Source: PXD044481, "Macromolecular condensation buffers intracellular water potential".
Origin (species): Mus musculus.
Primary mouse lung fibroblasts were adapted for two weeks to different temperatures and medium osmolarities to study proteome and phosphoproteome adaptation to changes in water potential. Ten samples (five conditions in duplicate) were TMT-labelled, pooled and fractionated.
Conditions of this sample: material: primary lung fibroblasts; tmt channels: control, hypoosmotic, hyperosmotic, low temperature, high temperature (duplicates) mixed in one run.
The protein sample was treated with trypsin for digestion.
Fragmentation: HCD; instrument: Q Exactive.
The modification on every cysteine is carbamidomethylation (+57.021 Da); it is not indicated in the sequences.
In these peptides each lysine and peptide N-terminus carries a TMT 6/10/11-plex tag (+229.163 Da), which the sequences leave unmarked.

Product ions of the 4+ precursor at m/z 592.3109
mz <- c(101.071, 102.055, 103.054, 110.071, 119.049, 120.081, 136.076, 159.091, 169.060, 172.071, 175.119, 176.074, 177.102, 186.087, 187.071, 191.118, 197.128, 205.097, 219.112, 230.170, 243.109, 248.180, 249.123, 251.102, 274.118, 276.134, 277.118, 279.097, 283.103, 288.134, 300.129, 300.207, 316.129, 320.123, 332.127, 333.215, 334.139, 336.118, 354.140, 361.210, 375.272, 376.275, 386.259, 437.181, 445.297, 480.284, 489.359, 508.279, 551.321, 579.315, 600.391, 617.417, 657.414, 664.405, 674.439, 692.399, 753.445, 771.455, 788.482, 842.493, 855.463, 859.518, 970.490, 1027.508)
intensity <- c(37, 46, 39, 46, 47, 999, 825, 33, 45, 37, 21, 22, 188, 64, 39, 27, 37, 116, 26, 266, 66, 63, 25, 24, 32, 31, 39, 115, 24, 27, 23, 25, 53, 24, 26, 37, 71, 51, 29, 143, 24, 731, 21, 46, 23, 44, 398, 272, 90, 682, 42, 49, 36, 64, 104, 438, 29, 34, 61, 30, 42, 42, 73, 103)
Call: MFAIYDGFEGFANGQIK 99%
Intensity explained: 92% | Backbone bonds with an ion: 13 of 16 | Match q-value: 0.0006 | Protein match: ATP-dependent 6-phosphofructokinase, platelet type (Pfkp, Q9WUA3) | Stretches of unproven order: F8-F11
Peak assignments:
- 101.071: Q immonium
- 102.055: E immonium
- 120.081: F immonium
- 136.076: Y immonium
- 169.060: int(EG-H2O)
- 172.071: int(NG)
- 177.102: int(GF-CO)
- 186.087: int(AN)
- 187.071: int(EG)
- 191.118: int(FA-CO)
- 205.097: int(GF)
- 219.112: int(FA)
- 230.170: intact tag
- 243.109: int(ANG)
- 249.123: int(FE-CO)
- 251.102: int(YD-CO)
- 276.134: int(GFA)
- 277.118: int(FE)
- 279.097: int(YD)
- 300.129: int(NGQ)
- 316.129: int(GFE-H2O)
- 320.123: int(DGF)
- 333.215: a1
- 334.139: int(GFE)
- 336.118: int(YDG)
- 361.210: b1
- 376.275: y1
- 480.284: a2
- 489.359: y2
- 508.279: b2
- 551.321: a3
- 579.315: b3
- 600.391: y3-NH3
- 617.417: y3
- 657.414: y4-NH3
- 664.405: a4
- 674.439: y4
- 692.399: b4
- 771.455: y5-NH3
- 788.482: y5
- 842.493: y6-NH3
- 855.463: b5
- 859.518: y6
- 970.490: b6
- 1027.508: b7